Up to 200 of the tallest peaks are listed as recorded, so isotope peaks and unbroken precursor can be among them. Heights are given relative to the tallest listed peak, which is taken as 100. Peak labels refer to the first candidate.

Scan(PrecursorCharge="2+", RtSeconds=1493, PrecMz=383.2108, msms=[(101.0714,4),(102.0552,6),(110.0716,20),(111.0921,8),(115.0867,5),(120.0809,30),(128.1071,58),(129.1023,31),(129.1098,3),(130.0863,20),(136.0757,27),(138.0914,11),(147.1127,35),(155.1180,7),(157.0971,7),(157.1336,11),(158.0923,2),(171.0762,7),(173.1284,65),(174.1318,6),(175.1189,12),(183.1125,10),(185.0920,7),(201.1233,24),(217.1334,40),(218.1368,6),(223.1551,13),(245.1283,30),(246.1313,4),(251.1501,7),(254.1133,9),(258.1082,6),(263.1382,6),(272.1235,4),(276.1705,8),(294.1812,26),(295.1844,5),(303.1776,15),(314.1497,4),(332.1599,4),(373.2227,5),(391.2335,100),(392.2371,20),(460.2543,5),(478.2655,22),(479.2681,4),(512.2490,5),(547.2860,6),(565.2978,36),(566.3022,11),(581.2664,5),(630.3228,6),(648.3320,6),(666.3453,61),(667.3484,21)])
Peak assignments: {"120.0809": "immonium F", "129.1023": "y1-H2O+", "130.0863": "y1-NH3+", "147.1127": "y1+", "157.0971": "internal SP-CO", "173.1284": "a2+", "174.1318": "a2+ iso1", "183.1125": "b2-H2O+", "185.0920": "internal SP", "201.1233": "b2+", "217.1334": "internal PF-CO", "218.1368": "internal PF-CO iso1", "245.1283": "internal PF", "246.1313": "internal PF iso1", "254.1133": "internal SSP-H2O", "272.1235": "internal SSP", "276.1705": "y2-H2O+", "294.1812": "y2+", "295.1844": "y2+ iso1", "314.1497": "internal SPF-H2O", "332.1599": "internal SPF", "373.2227": "y3-H2O+", "391.2335": "y3+", "392.2371": "y3+ iso1", "460.2543": "y4-H2O+", "478.2655": "y4+", "479.2681": "y4+ iso1", "547.2860": "y5-H2O+", "565.2978": "y5+", "566.3022": "y5+ iso1", "648.3320": "y6-H2O+", "666.3453": "y6+", "667.3484": "y6+ iso1"}
Top hit: VTSSPFK
ID confidence: 0.99
Competing matches: none found
Formula: C35H56N8O11
Calculated mass: 764.4069 Da
Precursor mass error: +0.3 ppm
Bond coverage: 6 of 6
Precursor neutral mass: 764.407 Da
Order not shown by the fragments: none

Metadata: The sample material stems from Synechococcus elongatus PCC 7942 = FACHB-805. Conditions of this sample: strain: PCC 7942; material: isolated thylakoid membranes; genotype: wild type; medium: BG11; treatment: growth light (40 µmol photons m-2 s-1); time: 14 days. Cleavage enzyme: trypsin. Recorded on Q Exactive.